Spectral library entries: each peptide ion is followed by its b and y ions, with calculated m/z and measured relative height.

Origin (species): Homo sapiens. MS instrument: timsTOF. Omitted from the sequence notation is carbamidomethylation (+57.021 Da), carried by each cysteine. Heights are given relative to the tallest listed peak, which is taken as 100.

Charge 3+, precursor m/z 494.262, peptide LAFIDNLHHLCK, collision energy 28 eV
[420.2275]=37 <y3>
[461.2398]=50 <y7²⁺>
[518.7533]=59 <y8²⁺>
[557.2864]=62 <y4>
[575.2953]=40 <y9²⁺>
[648.8295]=100 <y10²⁺>
[684.3481]=34 <y11²⁺>
[694.3453]=54 <y5>
[807.4294]=39 <y6>
[921.4724]=36 <y7>
[1036.4993]=45 <y8>
[1061.5527]=6 <b9>

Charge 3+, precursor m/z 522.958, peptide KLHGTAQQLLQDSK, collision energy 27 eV
[234.1448]=69 <y2>
[242.1863]=39 <b2>
[304.6794]=65 <b6²⁺>
[349.1718]=38 <y3>
[368.7086]=83 <b7²⁺>
[379.2452]=48 <b3>
[432.7379]=39 <b8²⁺>
[477.2303]=89 <y4>
[489.2800]=73 <b9²⁺>
[537.3143]=41 <b5>
[590.3144]=100 <y5>
[608.3515]=48 <b6>
[609.8513]=28 <b11²⁺>
[667.3648]=26 <b12²⁺>
[703.3985]=49 <y6>
[719.8860]=28 <y13²⁺>
[736.4100]=61 <b7>
[831.4570]=29 <y7>
[864.4686]=28 <b8>
[959.5156]=39 <y8>
[977.5527]=21 <b9>
[1030.5527]=20 <y9>

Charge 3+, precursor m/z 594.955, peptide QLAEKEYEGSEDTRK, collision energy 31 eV
[303.2139]=22 <y2>
[324.6692]=12 <y5²⁺>
[368.1852]=23 <y6²⁺>
[396.6960]=26 <y7²⁺>
[404.2616]=58 <y3>
[442.2296]=21 <b4>
[461.2173]=35 <y8²⁺>
[519.2885]=45 <y4>
[542.7489]=19 <y9²⁺>
[568.2669]=16 <b10²⁺>
[607.2702]=43 <y10²⁺>
[648.3311]=55 <y5>
[671.3177]=42 <y11²⁺>
[699.3672]=28 <b6>
[735.3632]=55 <y6>
[735.8390]=32 <y12²⁺>
[740.8256]=20 <b13²⁺>
[771.3575]=69 <y13²⁺>
[792.3846]=100 <y7>
[818.8761]=19 <b14²⁺>
[827.8996]=14 <y14²⁺>
[921.4272]=37 <y8>
[991.4731]=18 <b8>
[1048.4945]=26 <b9>
[1084.4906]=23 <y9>
[1213.5331]=11 <y10>

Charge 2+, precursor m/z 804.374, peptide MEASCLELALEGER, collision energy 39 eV
[261.0904]=81 <b2>
[419.1595]=48 <b4>
[490.2256]=83 <y4>
[579.1901]=69 <b5>
[603.3097]=67 <y5>
[674.3468]=48 <y6>
[787.4308]=100 <y7>
[821.3168]=76 <b7>
[916.4734]=54 <y8>
[1005.4380]=86 <b9>
[1189.5881]=95 <y10>
[1276.6201]=89 <y11>
[1347.6573]=60 <y12>